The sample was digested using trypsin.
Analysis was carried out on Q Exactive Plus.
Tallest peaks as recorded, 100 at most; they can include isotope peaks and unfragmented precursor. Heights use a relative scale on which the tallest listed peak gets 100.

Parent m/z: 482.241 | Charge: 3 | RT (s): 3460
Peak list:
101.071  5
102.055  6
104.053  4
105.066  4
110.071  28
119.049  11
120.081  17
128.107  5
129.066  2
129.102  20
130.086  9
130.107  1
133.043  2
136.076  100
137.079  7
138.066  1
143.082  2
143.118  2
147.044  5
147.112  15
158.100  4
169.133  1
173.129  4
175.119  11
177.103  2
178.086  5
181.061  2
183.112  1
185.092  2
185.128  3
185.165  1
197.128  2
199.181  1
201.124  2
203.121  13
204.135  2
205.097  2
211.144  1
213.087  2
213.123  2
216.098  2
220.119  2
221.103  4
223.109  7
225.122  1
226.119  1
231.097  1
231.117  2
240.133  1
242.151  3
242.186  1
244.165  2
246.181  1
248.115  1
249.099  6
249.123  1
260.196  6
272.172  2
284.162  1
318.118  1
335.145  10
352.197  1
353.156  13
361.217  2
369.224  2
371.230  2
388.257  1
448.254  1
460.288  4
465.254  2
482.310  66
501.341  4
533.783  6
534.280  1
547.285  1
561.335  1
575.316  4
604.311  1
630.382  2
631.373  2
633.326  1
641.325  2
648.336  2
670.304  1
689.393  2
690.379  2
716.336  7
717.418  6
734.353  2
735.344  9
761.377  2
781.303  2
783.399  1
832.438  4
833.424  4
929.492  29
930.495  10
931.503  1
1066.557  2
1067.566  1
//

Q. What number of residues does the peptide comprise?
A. Residues: 12.

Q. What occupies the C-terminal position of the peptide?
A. K (lysine).

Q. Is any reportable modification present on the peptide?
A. No, nothing to report.

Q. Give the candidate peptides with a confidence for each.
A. YSQHPDSELQLK
ID confidence: 0.99

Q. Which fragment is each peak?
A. 147.112 (y1) | 260.196 (y2) | 388.257 (y3) | 501.341 (y4) | 630.382 (y5) | 717.418 (y6) | 832.438 (y7) | 929.492 (y8) | 465.254 (y8++) | 1066.557 (y9) | 533.783 (y9++) | 641.325 (y11++) | 129.102 (y1-H2O) | 130.086 (y1-NH3) | 242.186 (y2-H2O) | 371.230 (y3-NH3) | 223.109 (a2) | 185.092 (int PD-CO) | 213.087 (int PD) | 216.098 (int SQ) | 242.151 (int LQ) | 335.145 (int SQH-H2O) | 353.156 (int SQH) | 670.304 (int PDSELQ) | 101.071 (imm(Q)) | 102.055 (imm(E)) | 110.071 (imm(H)) | 136.076 (imm(Y)) | 130.107 (y1-H2O M+1) | 137.079 (imm(Y) M+1) | 534.280 (y9++ M+1) | 930.495 (y8 M+1) | 931.503 (y8 M+2) | 1067.566 (y9 M+1)

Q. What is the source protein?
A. Solute carrier family 22 member 23 (Slc22a23, Q3UHH2), residues 515 to 526.

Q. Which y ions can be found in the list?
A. y1, y2, y3, y4, y5, y6, y7, y8, y9 and y11.

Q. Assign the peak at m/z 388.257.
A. m/z 388.257 is assigned as y3, that is, the last 3 residues (QLK), charge 1+.

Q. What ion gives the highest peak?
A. m/z 136.076 is labelled imm(Y), which refers to the immonium ion of tyrosine.